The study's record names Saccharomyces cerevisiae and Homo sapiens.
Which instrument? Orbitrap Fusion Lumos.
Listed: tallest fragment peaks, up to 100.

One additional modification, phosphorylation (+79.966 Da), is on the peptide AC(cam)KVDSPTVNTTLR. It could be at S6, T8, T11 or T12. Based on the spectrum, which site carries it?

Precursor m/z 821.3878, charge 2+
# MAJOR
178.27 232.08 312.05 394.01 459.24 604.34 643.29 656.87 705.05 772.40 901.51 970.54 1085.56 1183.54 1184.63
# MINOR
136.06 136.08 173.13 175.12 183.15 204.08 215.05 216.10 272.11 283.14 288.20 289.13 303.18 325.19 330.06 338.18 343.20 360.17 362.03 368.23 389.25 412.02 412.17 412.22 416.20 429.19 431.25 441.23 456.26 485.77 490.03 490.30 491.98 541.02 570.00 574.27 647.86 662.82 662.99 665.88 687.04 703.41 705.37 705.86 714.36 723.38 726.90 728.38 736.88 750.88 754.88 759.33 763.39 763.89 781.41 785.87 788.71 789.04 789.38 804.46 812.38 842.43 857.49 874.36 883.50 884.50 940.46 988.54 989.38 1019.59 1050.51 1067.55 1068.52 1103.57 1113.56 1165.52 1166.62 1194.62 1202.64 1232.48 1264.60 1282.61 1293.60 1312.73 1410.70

S6 carries the modification: AC(cam)KVDS(ph)PTVNTTLR. Judged by y7 at 804.46 and y8 at 901.51, the fit is to S6 and not to T8. Supporting ion data: y5 at 604.34, y6 at 703.41 and y8 at 901.51. Fit: S6, not T11. The evidence from y5 at 604.34, y6 at 703.41 and y8 at 901.51 fits S6 and not T12.

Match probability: 0.99
Peak annotations:
y1 175.12
a2 204.08
int NT 216.10
b2 232.08
y2 288.20
int C(cam)K 289.13
int KVD 343.20
b3 360.17
y3 389.25
int PTVN 412.22
a4 431.25
b4-H2O 441.23
b4 459.24
y9-H3PO4++ 485.77
y4 490.30
b5 574.27
y5 604.34
b6-H3PO4 643.29
y12-H3PO4++ 656.87
y6 703.41
y12++ 705.86
y13-H3PO4++ 736.88
prec-H3PO4++ 772.40
y13++ 785.87
y7 804.46
prec-H2O++ 812.38
y8-H2O 883.50
y8-NH3 884.50
y8 901.51
b9-H3PO4 940.46
y9-H3PO4 970.54
y9-H2O 1050.51
y9 1068.52
y10-H3PO4 1085.56
y10-H2O 1165.52
y10 1183.54
y11-H3PO4 1184.63
y11-H2O 1264.60
y11 1282.61
y12-H3PO4 1312.73
y12 1410.70